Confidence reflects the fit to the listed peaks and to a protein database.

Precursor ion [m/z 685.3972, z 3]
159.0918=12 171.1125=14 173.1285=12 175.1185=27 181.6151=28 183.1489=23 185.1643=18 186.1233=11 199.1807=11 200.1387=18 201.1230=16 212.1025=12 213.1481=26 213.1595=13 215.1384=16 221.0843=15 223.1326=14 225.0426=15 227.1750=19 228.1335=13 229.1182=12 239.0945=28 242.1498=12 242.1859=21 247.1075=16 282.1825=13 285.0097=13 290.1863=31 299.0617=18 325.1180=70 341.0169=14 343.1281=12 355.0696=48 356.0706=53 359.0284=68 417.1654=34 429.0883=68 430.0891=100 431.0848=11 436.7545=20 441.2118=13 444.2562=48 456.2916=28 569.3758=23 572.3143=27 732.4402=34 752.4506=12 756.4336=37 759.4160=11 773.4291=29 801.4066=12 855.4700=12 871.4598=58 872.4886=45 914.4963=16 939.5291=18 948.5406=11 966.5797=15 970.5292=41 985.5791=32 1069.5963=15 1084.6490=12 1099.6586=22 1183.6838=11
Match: K(cam)NVFNLVLVVDALQPTAR
Est. probability: 65%
Other possibilities: (cam)-KNVFNLVLVVDALQPTAR, 20%
Taxon: Drosophila melanogaster; Neutral mass: 2053.170 Da
Fragment ions under the best match: y1 175.1185, y4 444.2562, y5 572.3143, y7 756.4336, y8 871.4598, y9 970.5292, y10 1069.5963, b6 773.4291, b7 872.4886, b7++ 436.7545, b8 985.5791, b9 1084.6490, b7-NH3 855.4700

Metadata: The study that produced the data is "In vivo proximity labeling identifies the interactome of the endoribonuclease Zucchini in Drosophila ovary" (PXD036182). Organism: Drosophila melanogaster. TurboID proximity labeling in Drosophila ovaries was used to map the proximal proteome of the piRNA biogenesis endoribonuclease Zucchini (Zuc). Biotinylated peptides from ovaries expressing Zuc-TurboID were compared with a control TurboID construct, here a nuclear export signal (NES) TurboID. The sample: material: ovary; genotype: transgenic Zucchini-TurboID; treatment: bait: Zucchini-TurboID; extract: streptavidin-enriched biotinylated peptides. Cleavage enzyme: trypsin. Spectra from Orbitrap Eclipse, fragmentation method HCD.